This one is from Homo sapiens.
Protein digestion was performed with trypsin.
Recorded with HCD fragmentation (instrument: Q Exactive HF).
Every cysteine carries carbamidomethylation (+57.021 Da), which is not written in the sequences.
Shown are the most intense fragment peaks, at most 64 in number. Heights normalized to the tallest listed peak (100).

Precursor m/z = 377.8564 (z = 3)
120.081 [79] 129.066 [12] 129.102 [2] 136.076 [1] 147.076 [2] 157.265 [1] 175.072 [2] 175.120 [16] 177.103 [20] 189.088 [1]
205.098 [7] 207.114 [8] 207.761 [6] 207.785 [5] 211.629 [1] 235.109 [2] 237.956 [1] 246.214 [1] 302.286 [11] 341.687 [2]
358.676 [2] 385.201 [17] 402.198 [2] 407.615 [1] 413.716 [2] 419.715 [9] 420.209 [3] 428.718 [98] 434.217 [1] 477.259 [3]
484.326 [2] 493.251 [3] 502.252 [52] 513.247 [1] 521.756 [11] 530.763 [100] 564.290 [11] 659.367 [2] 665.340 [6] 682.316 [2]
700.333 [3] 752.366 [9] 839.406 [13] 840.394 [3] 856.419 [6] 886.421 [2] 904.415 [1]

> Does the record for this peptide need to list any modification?
No.

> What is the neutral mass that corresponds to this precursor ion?
1130.547 Da, which is the difference m/z − 1.00728 multiplied by 3.

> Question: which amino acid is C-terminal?
Arginine, written R.

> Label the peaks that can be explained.
175.120  y1 +R
341.687  y5^2
385.201  y6^2 +S
856.419  y7 +S
428.718  y7^2
502.252  y8^2 +F
530.763  y9^2 +G
129.066  b2 +AG
477.259  y3-NH3
564.290  y4-NH3
665.340  y5-NH3
752.366  y6-NH3
839.406  y7-NH3
419.715  y7-H2O^2
420.209  y7-NH3^2
493.251  y8-H2O^2
521.756  y9-H2O^2
147.076  SS-CO internal
175.072  SS internal
177.103  GF-CO internal
189.088  ST internal
205.098  GF internal
207.114  FS-CO internal
235.109  FS internal
120.081  immonium F
136.076  immonium Y

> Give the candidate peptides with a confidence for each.
AGFSSTSYRR, near certain, 99%

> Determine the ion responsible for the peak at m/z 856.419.
m/z 856.419 is due to y7, that is, the last 7 residues (SSTSYRR), charge 1+.